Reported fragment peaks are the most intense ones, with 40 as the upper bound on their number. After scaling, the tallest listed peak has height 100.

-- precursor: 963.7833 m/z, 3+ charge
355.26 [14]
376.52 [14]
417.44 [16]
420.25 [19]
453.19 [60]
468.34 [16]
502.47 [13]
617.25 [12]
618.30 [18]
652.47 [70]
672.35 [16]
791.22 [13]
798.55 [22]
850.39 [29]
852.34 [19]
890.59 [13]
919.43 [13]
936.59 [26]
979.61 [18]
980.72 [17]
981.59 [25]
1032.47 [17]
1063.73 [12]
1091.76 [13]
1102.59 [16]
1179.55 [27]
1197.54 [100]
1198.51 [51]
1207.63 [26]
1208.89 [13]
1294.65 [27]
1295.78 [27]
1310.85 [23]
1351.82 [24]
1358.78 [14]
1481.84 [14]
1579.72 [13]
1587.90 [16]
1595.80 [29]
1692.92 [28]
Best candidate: (ac)-M(ox)VEK(itraq8)EEVSGGGGGISEEEAAQYDR - 0.99
Modified residues: acetylation on the N-terminus, oxidation on M1 and an iTRAQ 8-plex tag on K4 | Formula: C112[13C]7H189N32[15N]O48S | Calculated mass: 2888.3289 Da | Precursor error: -0.3 ppm | Share of listed intensity explained: 68% | Bond coverage: 13 of 23 | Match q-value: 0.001 | Observed mass: 2888.328 Da
Ion assignments:
ion	m/z
y3+	453.19
y5+	652.47
y16++	798.55
b4+	850.39
y7+	852.34
b15++	890.59
b5+	979.61
y8+	981.59
y10-H2O+ or a7+	1179.55
y10+	1197.54
y10+ isotope	1198.51
b7+	1207.63
b8+	1294.65
b8+ isotope	1295.78
y11+	1310.85
b9+	1351.82
y14+	1481.84
b13+	1579.72
y16+	1595.80
b14+	1692.92

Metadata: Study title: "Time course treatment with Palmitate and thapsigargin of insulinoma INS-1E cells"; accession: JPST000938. Organism: Rattus rattus. The sample: material: INS-1E insulinoma cells; strain: INS-1E. Protease for the digest: trypsin. Data were collected with CID fragmentation on LTQ Orbitrap Velos. MS2 resolution: low (0.5 m/z tolerance).